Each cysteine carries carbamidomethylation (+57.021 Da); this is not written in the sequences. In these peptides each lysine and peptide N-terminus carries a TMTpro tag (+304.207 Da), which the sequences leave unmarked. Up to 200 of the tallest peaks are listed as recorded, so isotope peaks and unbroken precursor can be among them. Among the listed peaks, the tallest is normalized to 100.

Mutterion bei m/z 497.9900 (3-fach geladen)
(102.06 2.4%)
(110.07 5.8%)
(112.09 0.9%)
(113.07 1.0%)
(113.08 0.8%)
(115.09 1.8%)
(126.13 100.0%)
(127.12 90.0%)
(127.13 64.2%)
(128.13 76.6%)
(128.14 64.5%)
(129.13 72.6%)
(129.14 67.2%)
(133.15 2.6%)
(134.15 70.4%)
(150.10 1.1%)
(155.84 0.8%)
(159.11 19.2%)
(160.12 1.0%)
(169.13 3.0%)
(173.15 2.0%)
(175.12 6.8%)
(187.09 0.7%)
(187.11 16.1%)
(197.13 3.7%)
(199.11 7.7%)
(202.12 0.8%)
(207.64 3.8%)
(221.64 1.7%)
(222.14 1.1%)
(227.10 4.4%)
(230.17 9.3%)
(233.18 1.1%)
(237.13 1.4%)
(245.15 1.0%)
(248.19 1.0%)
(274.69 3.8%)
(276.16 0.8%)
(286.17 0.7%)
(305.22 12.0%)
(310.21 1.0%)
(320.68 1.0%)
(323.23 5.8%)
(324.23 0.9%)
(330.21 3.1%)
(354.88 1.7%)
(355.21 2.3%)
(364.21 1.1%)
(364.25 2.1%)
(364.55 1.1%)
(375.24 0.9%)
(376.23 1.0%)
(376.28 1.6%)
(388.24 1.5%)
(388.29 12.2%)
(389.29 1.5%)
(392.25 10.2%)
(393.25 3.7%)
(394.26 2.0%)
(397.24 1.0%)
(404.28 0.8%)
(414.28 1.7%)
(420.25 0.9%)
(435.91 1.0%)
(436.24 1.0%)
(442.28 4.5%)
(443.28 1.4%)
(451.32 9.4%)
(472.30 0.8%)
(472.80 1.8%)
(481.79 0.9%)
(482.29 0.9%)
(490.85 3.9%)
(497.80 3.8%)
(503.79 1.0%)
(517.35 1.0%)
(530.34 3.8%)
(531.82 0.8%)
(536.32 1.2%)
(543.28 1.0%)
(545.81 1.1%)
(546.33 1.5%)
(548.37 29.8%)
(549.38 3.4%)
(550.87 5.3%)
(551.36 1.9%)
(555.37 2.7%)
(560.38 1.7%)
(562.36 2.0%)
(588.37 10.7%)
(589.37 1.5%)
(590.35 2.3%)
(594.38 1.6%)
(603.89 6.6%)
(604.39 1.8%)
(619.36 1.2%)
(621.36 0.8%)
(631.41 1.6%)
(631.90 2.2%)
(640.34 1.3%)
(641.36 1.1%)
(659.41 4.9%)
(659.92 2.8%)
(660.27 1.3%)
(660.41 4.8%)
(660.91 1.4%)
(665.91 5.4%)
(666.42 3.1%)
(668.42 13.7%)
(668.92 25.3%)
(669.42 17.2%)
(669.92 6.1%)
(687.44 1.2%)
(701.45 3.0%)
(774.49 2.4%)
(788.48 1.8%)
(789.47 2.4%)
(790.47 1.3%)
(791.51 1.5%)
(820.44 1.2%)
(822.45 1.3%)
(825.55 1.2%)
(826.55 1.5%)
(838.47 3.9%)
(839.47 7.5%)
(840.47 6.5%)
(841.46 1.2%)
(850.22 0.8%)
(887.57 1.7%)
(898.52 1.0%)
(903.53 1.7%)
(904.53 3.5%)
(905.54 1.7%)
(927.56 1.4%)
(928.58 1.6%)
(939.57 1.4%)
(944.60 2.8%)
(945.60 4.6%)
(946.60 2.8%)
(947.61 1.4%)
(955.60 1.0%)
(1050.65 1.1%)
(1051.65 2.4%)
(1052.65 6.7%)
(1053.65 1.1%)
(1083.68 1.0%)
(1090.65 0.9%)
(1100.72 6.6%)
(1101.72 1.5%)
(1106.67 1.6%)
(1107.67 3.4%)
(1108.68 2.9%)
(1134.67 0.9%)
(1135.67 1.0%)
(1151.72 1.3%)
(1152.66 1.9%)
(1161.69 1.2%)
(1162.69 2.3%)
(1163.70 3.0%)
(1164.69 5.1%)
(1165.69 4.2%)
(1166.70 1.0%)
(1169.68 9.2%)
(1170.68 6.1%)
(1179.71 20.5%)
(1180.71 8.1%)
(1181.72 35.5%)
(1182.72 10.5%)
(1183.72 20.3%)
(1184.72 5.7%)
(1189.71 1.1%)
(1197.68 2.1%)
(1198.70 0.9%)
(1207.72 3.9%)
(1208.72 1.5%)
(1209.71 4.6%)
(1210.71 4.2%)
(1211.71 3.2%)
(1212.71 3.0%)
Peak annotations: 451.32 [y_1] | 548.37 [y_2] | 274.69 [y_2++] | 791.51 [y_4] | 1100.72 [y_7] | 550.87 [y_7++] | 392.25 [b_1] | 588.37 [b_3] | 701.45 [b_4] | 788.48 [b_5] | 944.60 [b_6] | 472.80 [b_6++] | 687.44 [y_3-NH3] | 774.49 [y_4-NH3] | 887.57 [y_5-NH3] | 1083.68 [y_7-NH3] | 927.56 [b_6-NH3] | 364.25 [a_1] | 560.38 [a_3] | 112.09 [imm R-NH3] | 305.22 [intact tag] | 126.13 [reporter] | 127.12 [reporter] | 127.13 [reporter] | 128.13 [reporter] | 128.14 [reporter] | 129.13 [reporter] | 129.14 [reporter] | 133.15 [reporter] | 134.15 [reporter] | 393.25 [b_1 M+1] | 394.26 [b_1 M+2] | 549.38 [y_2 M+1] | 551.36 [y_7++ M+1] | 1101.72 [y_7 M+1]
Likeliest peptide: SPVISRPK, probability 99%
Mods: only the fixed ones; Chemical formula: C55[13C]14H120N14[15N]4O17; Theoretical neutral mass: 1490.9430 Da; Precursor error: +3.5 ppm; Matched intensity: 59%; Bond coverage: 6 of 7; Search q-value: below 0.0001; Protein: Protein enabled homolog (Enah, Q03173); Location: 740-747; Observed mass: 1490.948 Da; Residues whose order the peaks leave open: P2-V3

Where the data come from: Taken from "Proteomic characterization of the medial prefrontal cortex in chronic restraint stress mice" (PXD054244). The material is from Mus musculus. Digestion protease: trypsin. These spectra were measured on Orbitrap Fusion Lumos.